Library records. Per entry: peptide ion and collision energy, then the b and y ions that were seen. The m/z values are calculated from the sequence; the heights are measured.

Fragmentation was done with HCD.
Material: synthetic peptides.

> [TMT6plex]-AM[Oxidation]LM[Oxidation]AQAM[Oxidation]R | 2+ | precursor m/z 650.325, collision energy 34
```text
175.119(999) <y(1)>
301.207(749) <b(1)>
322.154(79) <y(2)>
393.191(79) <y(3)>
448.243(171) <b(2)>
521.250(66) <y(4)>
561.327(171) <b(3)>
592.287(118) <y(5)>
708.362(118) <b(4)>
739.323(53) <y(6)>
852.407(39) <y(7)>
907.458(145) <b(6)>
978.495(105) <b(7)>
1125.530(39) <b(8)>
```

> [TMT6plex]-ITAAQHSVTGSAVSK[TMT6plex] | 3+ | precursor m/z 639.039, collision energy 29
```text
376.276(138) <y(1)>
426.250(396) <b(6) 2+>
463.308(448) <y(2)>
469.766(999) <b(7) 2+>
519.301(379) <b(8) 2+>
562.376(431) <y(3)>
569.825(448) <b(9) 2+>
598.335(190) <b(10) 2+>
601.341(190) <y(10) 2+>
641.851(224) <b(11) 2+>
677.370(258) <b(12) 2+>
714.435(431) <b(5)>
720.445(258) <y(5)>
726.904(310) <b(13) 2+>
777.467(551) <y(6)>
851.494(121) <b(6)>
878.514(792) <y(7)>
977.583(241) <y(8)>
1064.615(241) <y(9)>
```

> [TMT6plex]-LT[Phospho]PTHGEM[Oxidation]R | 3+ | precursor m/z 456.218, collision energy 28
```text
175.119(110) <y(1)>
322.154(180) <y(2)>
323.142(989) <y(5) 2+>
343.254(80) <b(1)>
373.666(110) <y(6) 2+>
422.193(999) <y(7) 2+>
430.217(360) <b(5) 2+>
451.197(90) <y(3)>
458.728(100) <b(6) 2+>
508.218(759) <y(4)>
523.250(250) <b(7) 2+>
524.268(340) <b(2)>
596.767(40) <b(8) 2+>
645.277(330) <y(5)>
722.369(40) <b(4)>
746.325(60) <y(6)>
```

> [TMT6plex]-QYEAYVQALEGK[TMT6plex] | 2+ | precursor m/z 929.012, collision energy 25
```text
358.229(849) <b(1)>
376.276(270) <y(1)>
433.297(999) <y(2)>
521.292(350) <b(2)>
562.340(460) <y(3)>
650.335(689) <b(3)>
675.424(360) <y(4)>
721.372(569) <b(4)>
746.461(490) <y(5)>
874.520(709) <y(6)>
884.435(649) <b(5)>
973.588(450) <y(7)>
983.504(639) <b(6)>
1111.562(420) <b(7)>
1136.651(370) <y(8)>
1182.599(310) <b(8)>
1207.688(430) <y(9)>
1295.683(290) <b(9)>
1336.731(210) <y(10)>
1424.726(470) <b(10)>
1481.747(60) <b(11)>
1499.794(440) <y(11)>
```

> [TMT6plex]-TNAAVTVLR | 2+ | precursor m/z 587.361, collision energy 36
```text
175.119(999) <y(1)>
288.203(60) <y(2)>
331.218(70) <b(1)>
445.261(50) <b(2)>
488.319(40) <y(4)>
516.298(120) <b(3)>
658.425(70) <y(6)>
686.403(380) <b(5)>
729.462(70) <y(7)>
787.451(270) <b(6)>
843.505(130) <y(8)>
886.520(140) <b(7)>
```

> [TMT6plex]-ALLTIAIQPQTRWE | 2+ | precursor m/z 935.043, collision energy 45
```text
301.207(999) <b(1)>
334.140(90) <y(2)>
414.291(649) <b(2)>
490.241(50) <y(3)>
527.375(330) <b(3)>
591.289(40) <y(4)>
628.423(350) <b(4)>
741.507(150) <b(5)>
812.544(180) <b(6)>
816.400(90) <y(6)>
925.628(20) <b(7)>
944.458(10) <y(7)>
1057.542(10) <y(8)>
1128.580(30) <y(9)>
1241.664(20) <y(10)>
1342.711(20) <y(11)>
```

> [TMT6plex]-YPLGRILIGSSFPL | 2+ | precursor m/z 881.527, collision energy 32
```text
229.155(999) <y(2)>
376.223(90) <y(3)>
393.234(649) <b(1)>
521.834(40) <b(7) 2+>
578.376(80) <b(8) 2+>
603.370(30) <b(3)>
650.403(90) <b(10) 2+>
685.414(60) <y(13) 2+>
693.919(480) <b(11) 2+>
720.393(20) <y(7)>
767.453(879) <b(12) 2+>
815.980(130) <b(13) 2+>
816.493(80) <b(5)>
1042.661(20) <b(7)>
1155.745(40) <b(8)>
1159.683(40) <y(11)>
1272.767(20) <y(12)>
1369.820(400) <y(13)>
1386.831(60) <b(11)>
1533.899(140) <b(12)>
```

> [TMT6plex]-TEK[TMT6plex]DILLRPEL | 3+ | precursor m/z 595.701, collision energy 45
```text
132.102(30) <y(1)>
261.145(10) <y(2)>
331.218(80) <b(1)>
358.197(150) <y(3)>
409.263(40) <b(3) 2+>
460.260(100) <b(2)>
466.776(999) <b(4) 2+>
514.298(70) <y(4)>
523.318(380) <b(5) 2+>
579.860(290) <b(6) 2+>
627.382(100) <y(5)>
636.402(100) <b(7) 2+>
727.943(20) <y(10) 2+>
740.466(150) <y(6)>
853.551(200) <y(7)>
932.545(40) <b(4)>
968.578(40) <y(8)>
```

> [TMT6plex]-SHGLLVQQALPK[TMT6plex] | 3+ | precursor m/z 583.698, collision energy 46
```text
227.634(170) <b(2) 2+>
237.168(70) <y(2) 2+>
256.145(380) <b(3) 2+>
312.687(450) <b(4) 2+>
317.202(90) <b(1)>
369.229(300) <b(5) 2+>
376.276(340) <y(1)>
418.763(40) <b(6) 2+>
454.261(120) <b(2)>
473.328(999) <y(2)>
482.793(20) <b(7) 2+>
511.283(599) <b(3)>
586.413(70) <y(3)>
624.367(629) <b(4)>
657.450(50) <y(4)>
737.451(310) <b(5)>
785.508(10) <y(5)>
836.519(130) <b(6)>
964.578(40) <b(7)>
```

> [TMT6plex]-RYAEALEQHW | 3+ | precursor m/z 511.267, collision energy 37
```text
193.639(20) <b(1) 2+>
205.097(80) <y(1)>
275.171(20) <b(2) 2+>
310.690(20) <b(3) 2+>
342.156(170) <y(2)>
375.211(190) <b(4) 2+>
386.271(30) <b(1)>
410.729(260) <b(5) 2+>
467.271(400) <b(6) 2+>
531.793(999) <b(7) 2+>
595.822(699) <b(8) 2+>
620.372(20) <b(3)>
664.351(30) <b(9) 2+>
749.414(110) <b(4)>
820.451(210) <b(5)>
933.536(160) <b(6)>
1062.578(420) <b(7)>
1190.637(130) <b(8)>
```